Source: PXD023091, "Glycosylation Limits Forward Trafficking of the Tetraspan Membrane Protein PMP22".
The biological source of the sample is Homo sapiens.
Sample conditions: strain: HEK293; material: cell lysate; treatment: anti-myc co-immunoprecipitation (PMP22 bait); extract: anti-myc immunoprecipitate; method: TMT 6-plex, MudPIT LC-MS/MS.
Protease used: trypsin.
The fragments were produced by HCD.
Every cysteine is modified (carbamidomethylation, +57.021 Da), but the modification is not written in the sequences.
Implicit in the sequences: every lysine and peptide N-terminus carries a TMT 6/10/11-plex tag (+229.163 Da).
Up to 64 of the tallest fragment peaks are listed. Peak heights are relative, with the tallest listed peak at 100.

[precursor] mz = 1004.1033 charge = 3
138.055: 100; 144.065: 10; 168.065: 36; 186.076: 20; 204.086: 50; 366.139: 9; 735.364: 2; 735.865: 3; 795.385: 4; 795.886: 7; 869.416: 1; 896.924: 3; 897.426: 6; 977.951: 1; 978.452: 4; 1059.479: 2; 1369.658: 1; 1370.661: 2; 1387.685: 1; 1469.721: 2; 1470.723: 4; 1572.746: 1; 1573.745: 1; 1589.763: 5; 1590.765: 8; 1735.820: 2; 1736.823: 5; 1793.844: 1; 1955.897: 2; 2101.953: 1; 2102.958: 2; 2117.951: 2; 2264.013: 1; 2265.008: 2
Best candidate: no peptide assigned